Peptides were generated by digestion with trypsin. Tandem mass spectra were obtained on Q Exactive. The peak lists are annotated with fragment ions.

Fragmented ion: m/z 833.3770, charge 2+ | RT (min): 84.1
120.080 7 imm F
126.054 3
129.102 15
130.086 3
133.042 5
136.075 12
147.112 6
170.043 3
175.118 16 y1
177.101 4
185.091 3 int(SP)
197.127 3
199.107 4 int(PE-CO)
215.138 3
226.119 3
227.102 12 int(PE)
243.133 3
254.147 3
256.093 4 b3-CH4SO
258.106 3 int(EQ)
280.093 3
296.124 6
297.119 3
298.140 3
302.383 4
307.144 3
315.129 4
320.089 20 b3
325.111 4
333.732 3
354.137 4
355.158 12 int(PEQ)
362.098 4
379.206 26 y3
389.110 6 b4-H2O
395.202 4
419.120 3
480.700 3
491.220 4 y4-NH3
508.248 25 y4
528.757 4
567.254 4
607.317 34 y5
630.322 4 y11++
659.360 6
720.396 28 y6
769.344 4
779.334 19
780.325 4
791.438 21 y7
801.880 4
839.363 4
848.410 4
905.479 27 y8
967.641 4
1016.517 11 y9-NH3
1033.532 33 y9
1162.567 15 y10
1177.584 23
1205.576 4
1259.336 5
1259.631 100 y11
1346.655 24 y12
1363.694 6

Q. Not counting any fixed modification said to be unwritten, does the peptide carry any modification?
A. Yes. The peptide carries the following: oxidation on M3.

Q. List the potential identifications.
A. GDM(ox)SPEQNALVEGFR, probability 0.99